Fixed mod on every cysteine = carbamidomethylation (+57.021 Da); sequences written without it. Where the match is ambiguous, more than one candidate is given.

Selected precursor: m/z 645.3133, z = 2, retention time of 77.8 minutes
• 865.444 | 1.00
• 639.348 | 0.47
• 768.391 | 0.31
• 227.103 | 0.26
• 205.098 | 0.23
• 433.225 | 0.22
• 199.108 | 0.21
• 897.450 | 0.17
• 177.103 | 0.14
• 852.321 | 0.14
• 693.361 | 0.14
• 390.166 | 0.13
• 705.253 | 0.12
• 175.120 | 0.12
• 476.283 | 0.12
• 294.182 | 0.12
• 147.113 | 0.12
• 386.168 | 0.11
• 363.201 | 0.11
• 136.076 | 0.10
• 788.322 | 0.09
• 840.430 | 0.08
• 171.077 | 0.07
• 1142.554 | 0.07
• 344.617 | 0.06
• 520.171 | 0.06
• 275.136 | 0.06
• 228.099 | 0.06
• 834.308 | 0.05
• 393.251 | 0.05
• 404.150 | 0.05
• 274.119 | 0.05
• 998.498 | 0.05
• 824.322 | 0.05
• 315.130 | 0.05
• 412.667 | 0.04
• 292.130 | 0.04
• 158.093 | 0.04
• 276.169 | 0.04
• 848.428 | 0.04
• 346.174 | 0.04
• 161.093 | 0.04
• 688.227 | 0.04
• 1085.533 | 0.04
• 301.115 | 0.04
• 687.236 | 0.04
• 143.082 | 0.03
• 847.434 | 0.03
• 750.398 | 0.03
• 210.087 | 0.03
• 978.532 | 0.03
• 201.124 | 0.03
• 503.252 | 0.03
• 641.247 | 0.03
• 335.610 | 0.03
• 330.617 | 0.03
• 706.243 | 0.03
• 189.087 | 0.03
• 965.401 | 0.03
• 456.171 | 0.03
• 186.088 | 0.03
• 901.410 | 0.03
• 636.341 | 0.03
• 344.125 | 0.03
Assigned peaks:
  147.113 y1
  177.103 a2
  205.098 b2
  274.119 b3-H2O
  276.169 y2-H2O
  292.130 b3
  294.182 y2
  301.115 internal GNE
  393.251 y3
  636.341 y5
  693.361 y6
  840.430 y7
  897.450 y8
  998.498 y9
  1085.533 y10
  1142.554 y11
Possible peptides:
  FGSTGFGNEVFK - 99%
PTMs: none
Precursor error: +2.5 ppm
Neutral mass: 1288.612 Da

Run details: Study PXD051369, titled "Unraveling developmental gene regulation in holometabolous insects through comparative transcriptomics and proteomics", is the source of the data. The biological source of the sample is Bombyx mori. Conditions of this sample: material: whole animal; time: pupa, day 3 post-pupation; stage: pupa. The enzyme used for digestion was trypsin. The mass spectrometer used was Orbitrap Exploris 480, with HCD as the fragmentation method.